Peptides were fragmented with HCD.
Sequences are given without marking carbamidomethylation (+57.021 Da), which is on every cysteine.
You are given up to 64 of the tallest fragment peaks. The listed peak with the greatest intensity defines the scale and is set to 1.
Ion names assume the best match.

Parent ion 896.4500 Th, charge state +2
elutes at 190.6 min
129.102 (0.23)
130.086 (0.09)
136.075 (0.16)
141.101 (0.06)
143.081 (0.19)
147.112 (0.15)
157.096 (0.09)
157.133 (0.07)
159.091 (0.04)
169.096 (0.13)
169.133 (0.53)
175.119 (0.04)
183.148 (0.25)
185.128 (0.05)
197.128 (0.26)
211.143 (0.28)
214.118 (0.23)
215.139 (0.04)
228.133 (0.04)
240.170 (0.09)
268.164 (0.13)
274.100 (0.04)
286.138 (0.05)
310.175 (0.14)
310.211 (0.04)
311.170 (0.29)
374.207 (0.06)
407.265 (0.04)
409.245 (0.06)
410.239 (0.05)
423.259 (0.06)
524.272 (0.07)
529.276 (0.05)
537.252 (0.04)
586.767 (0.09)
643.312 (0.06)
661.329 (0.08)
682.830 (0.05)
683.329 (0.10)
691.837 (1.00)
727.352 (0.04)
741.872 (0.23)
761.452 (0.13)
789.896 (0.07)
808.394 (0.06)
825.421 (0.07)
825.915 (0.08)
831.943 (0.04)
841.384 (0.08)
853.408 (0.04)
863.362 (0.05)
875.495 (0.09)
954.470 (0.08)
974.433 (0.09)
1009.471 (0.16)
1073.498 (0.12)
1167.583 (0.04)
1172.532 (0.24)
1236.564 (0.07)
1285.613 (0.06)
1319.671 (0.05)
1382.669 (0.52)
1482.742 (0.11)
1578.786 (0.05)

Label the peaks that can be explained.
147.112 = y1 +K, 310.175 = y2 +Y, 409.245 = y3 +V, 524.272 = y4 +D, 661.329 = y5 +H, 808.394 = y6 +F, 1009.471 = y8 +NS, 1172.532 = y9 +Y, 586.767 = y9^2, 1285.613 = y10 +L, 643.312 = y10^2, 1382.669 = y11 +P, 691.837 = y11^2, 1578.786 = y13 +PV, 789.896 = y13^2, 825.421 = y14^2 +A, 143.081 = b1 +(carb)-V, 214.118 = b2 +A, 311.170 = b3 +P, 410.239 = b4 +V, 1482.742 = b13, 741.872 = b13^2, 129.102 = y1-18, 130.086 = y1-17, 682.830 = y11-18^2, 683.329 = b12-18^2, 141.101 = internal AP-28, 169.096 = internal AP, 169.133 = internal PV-28, 183.148 = internal PL-28, 197.128 = internal PV, 211.143 = internal PL, 268.164 = internal APV, 310.211 = internal VPL, 374.207 = internal PLY, 407.265 = internal PVPL, 136.075 = Y immonium, 825.915 = y14^2+i

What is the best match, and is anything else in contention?
(carb)-VAPVPLYNSFHDVYK [secure]

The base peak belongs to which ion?
The m/z 691.837 peak is y11^2, meaning the last 11 residues (PLYNSFHDVYK), charge 2+.

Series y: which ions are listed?
y1, y2, y3, y4, y5, y6, y8, y9, y10, y11, y13 and y14.

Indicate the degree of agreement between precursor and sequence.
Calculated m/z 896.4569 implies an error of -7.7 ppm.

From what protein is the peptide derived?
Kynureninase (KYNU, Q16719), residues 435 to 449.